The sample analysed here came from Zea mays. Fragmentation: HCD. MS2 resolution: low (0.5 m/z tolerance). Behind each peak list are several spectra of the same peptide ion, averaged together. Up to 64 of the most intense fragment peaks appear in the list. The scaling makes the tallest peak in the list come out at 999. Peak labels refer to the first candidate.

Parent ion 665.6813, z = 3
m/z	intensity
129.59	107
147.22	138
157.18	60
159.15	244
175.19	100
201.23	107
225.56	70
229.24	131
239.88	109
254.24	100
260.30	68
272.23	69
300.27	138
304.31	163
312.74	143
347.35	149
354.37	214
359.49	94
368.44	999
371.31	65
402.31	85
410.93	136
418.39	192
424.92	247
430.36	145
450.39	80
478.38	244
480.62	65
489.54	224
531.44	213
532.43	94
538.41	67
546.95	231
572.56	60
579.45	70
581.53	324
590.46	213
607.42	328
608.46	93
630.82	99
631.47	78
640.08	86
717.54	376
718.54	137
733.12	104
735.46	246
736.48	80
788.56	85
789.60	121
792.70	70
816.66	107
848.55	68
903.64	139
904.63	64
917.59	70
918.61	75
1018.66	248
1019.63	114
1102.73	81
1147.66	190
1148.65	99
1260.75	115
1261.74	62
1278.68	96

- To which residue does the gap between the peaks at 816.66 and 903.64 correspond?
  Gap: 86.98 | Match: serine (S) | Residue mass: 87.03

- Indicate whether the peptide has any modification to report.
  No, none to report.

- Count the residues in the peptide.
  A total of 17 residues.

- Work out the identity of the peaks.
  147.22 is y1, 159.15 is imm(W), 239.88 is b4^2, 254.24 is b2, 260.30 is y2, 304.31 is b5^2, 347.35 is y3, 368.44 is b6^2, 418.39 is y4, 424.92 is b7^2, 450.39 is a4, 478.38 is b4, 489.54 is b8^2, 531.44 is y5, 532.43 is y5 iso1, 546.95 is b9^2, 581.53 is y15^3 or b10-18^2, 590.46 is b10^2 or b5-17, 607.42 is b5, 608.46 is b5 iso1, 630.82 is y11^2 or b11-18^2, 640.08 is b11^2, 717.54 is y6, 718.54 is y6 iso1, 733.12 is b12^2, 735.46 is b6, 736.48 is b6 iso1, 789.60 is b13^2, 816.66 is y7, 848.55 is b7, 903.64 is y8, 904.63 is y8 iso1, 1018.66 is y9, 1019.63 is y9 iso1, 1147.66 is y10, 1148.65 is y10 iso1, 1260.75 is y11, 1261.74 is y11 iso1, 1278.68 is b11

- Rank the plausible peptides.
  RPSHEQLEDSVWLASLK
Probability correct: 99%

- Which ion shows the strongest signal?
  You are looking at b6^2 at m/z 368.44, which corresponds to the first 6 residues (RPSHEQ), charge 2+.

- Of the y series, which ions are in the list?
  y1, y2, y3, y4, y5, y6, y7, y8, y9, y10 and y11.